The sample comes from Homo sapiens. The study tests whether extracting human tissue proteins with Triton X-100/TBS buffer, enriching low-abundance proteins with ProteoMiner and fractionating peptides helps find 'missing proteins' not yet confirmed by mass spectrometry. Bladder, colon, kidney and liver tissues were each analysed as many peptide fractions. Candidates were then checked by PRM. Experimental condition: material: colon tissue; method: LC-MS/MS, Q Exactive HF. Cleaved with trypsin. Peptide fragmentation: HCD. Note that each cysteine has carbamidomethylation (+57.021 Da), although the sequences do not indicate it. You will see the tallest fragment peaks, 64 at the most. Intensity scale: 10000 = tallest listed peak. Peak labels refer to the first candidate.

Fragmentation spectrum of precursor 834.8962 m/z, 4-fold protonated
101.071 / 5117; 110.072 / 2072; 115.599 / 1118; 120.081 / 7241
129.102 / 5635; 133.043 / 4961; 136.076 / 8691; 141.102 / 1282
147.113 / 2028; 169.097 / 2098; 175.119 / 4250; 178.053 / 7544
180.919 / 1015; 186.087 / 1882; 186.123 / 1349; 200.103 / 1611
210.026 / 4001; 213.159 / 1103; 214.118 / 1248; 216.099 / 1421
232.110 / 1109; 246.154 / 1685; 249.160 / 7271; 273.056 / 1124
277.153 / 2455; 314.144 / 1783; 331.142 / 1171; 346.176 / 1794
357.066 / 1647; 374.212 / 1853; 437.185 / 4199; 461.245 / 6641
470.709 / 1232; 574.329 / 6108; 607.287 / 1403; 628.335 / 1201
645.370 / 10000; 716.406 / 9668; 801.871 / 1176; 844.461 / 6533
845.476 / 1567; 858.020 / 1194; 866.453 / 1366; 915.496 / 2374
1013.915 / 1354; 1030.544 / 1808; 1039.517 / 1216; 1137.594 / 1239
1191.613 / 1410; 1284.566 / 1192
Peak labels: 175.119 is y1 +R, 246.154 is y2 +A, 374.212 is y3 +Q, 461.245 is y4 +S, 574.329 is y5 +L, 645.370 is y6 +A, 716.406 is y7 +A, 844.461 is y8 +Q, 915.496 is y9 +A, 277.153 is b2 +IY, 437.185 is b3 +C, 607.287 is b5 +VA, 628.335 is y6-NH3, 249.160 is a2, 141.102 is internal PA-CO, 169.097 is internal PA, 186.087 is internal NA, 200.103 is internal AQ, 216.099 is internal SQ, 314.144 is internal NAQ, 331.142 is internal CVA, 101.071 is Imm-Q, 133.043 is Imm-C(cam), 136.076 is Imm-Y
Peptide matches:
* IYCVACQELDSDVDKDNPALNAQAALSQAR via the M+1 peak - medium, 75%
* IYCVACQELDSDVDKDN[+0.9840]PALNAQAALSQAR - very low, 5%
Protein match: Protein ZNRD2 (ZNRD2, O60232)
Location: 68-97
Species: Homo sapiens